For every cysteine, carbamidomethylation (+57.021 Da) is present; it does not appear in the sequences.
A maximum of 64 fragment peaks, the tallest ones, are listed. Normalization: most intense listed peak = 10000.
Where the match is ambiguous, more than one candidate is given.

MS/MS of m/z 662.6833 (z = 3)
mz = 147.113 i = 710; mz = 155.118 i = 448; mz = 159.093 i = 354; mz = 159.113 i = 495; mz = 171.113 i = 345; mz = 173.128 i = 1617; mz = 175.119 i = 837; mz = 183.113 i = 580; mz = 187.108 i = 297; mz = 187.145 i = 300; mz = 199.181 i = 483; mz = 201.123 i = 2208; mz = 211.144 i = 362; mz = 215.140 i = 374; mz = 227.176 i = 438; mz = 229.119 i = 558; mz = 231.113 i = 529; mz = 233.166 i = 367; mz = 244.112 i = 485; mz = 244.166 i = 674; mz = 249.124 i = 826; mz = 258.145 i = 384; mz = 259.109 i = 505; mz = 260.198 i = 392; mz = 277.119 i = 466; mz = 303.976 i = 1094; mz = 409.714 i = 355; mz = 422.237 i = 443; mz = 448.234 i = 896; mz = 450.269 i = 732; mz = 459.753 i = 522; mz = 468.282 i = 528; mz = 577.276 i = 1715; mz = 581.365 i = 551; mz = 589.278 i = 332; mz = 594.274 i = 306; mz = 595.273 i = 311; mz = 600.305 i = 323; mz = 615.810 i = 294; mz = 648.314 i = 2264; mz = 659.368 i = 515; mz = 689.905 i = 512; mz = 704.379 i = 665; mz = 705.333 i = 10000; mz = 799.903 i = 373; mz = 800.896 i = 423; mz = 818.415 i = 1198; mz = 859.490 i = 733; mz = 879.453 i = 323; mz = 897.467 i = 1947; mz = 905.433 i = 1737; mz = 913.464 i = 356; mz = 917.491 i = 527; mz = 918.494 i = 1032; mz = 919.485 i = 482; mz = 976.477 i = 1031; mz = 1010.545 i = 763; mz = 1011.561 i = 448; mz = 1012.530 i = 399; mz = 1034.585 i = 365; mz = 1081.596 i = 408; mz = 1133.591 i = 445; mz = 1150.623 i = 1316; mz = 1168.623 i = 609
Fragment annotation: 175.12 = y1 | 448.23 = y3 | 577.28 = y4 | 648.31 = y5 | 705.33 = y6 | 818.42 = y7 | 409.71 = y7 2+ | 976.48 = y9 | 171.11 = b2 | 468.28 = b5 | 581.37 = b6 | 897.47 = b9 | 1010.55 = b10 | 1081.60 = b11 | 1168.62 = b12 | 450.27 = b5-H2O | 879.45 = b9-H2O | 1150.62 = b12-H2O | 173.13 = SI-CO internal | 183.11 = SI-H2O internal | 199.18 = IL-CO internal | 201.12 = SI internal | 227.18 = IL internal | 229.12 = DL internal | 258.15 = SLG internal
Peptide call: IGPSILNSDLASLGAECLR, almost certain
Calculated mass: 1985.0252 Da; Precursor mass error: +1.5 ppm; Share of listed intensity explained: 61%; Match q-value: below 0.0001; Source protein: Ribulose-phosphate 3-epimerase (RPE, A0AAA9RRX3); Residues: 7-25; Organism: Bos taurus; Neutral mass: 1985.028 Da

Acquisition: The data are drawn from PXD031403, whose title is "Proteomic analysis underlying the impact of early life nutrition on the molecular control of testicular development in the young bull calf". Biological source: Bos taurus. The sample: material: testes parenchyma. Digestion enzyme: trypsin. MS instrument: Q Exactive | fragmentation: HCD.